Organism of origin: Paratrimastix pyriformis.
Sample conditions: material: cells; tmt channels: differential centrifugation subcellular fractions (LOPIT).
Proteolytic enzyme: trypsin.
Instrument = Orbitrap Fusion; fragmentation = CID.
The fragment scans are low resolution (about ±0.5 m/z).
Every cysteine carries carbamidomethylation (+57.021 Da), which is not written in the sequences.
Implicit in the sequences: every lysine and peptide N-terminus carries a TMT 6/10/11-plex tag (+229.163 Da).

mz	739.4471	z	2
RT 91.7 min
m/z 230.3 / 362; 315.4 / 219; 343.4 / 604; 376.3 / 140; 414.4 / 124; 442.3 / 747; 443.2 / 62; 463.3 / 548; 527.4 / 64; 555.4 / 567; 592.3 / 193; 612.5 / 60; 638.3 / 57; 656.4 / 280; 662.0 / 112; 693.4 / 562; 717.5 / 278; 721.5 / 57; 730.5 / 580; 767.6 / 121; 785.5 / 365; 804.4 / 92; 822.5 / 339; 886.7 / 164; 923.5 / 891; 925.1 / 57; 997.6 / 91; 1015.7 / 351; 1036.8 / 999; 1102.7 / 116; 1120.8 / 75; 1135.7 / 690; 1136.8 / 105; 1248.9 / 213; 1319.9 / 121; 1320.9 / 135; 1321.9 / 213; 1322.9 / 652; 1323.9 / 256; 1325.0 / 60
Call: LVLTETESK, 99%
Mods: only the fixed ones
Bonds covered: 8 of 8
Species: Paratrimastix pyriformis
Precursor neutral mass: 1476.880 Da
Order not shown by the fragments: none
Annotation: 1036.8 is y7+; 923.5 is y6+; 442.3 is b2+; 1135.7 is y8+; 343.4 is b1+; 730.5 is precursor-H2O++; 555.4 is b3+; 693.4 is y4+; 463.3 is y2+; 785.5 is b5+; 1015.7 is b7+; 822.5 is y5+; 656.4 is b4+; 315.4 is a1+; 592.3 is y3+; 886.7 is b6+; 376.3 is y1+; 414.4 is a2+; 767.6 is b5-H2O+; 1102.7 is b8+; 1136.8 is y8+ isotope; 804.4 is y5-H2O+; 997.6 is b7-H2O+; 527.4 is a3+; 443.2 is b2+ isotope; 638.3 is b4-H2O+